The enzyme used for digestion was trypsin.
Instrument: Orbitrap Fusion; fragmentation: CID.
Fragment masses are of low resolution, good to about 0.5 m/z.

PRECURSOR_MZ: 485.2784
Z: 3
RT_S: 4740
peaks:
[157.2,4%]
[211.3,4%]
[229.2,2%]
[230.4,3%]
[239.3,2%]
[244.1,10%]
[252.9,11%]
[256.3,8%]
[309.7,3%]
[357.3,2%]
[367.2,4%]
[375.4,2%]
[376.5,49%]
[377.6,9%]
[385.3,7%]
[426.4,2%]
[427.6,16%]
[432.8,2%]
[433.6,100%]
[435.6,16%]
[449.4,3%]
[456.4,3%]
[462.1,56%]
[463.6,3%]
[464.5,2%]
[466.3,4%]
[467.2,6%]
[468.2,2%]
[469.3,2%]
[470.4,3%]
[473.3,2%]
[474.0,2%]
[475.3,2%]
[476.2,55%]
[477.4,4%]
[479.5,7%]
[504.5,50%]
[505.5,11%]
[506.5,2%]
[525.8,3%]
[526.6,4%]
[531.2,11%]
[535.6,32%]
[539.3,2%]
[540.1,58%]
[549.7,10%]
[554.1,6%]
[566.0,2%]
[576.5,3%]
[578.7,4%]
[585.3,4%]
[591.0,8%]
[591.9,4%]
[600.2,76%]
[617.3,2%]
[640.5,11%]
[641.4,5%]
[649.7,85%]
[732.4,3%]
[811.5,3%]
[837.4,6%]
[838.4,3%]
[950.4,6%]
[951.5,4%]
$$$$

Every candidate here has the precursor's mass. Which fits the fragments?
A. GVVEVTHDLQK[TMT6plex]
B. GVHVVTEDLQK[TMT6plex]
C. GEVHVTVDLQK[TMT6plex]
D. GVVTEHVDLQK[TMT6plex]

A.

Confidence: 0.99
Peak assignments: 157.2 (b2) | 252.9 (y2^2) | 256.3 (b3) | 376.5 (y1) | 377.6 (y1 13C) | 385.3 (b4) | 433.6 (y9^3) | 435.6 (y5^2) | 476.2 (b9^2) | 504.5 (y2) | 505.5 (y2 13C) | 531.2 (b10-H2O^2 or b10-NH3^2) | 535.6 (y7^2) | 540.1 (b10^2) | 585.3 (b6) | 591.0 (y8-H2O^2) | 600.2 (y8^2) | 640.5 (y9-H2O^2) | 649.7 (y9^2) | 732.4 (y4) | 837.4 (b8) | 838.4 (b8 13C)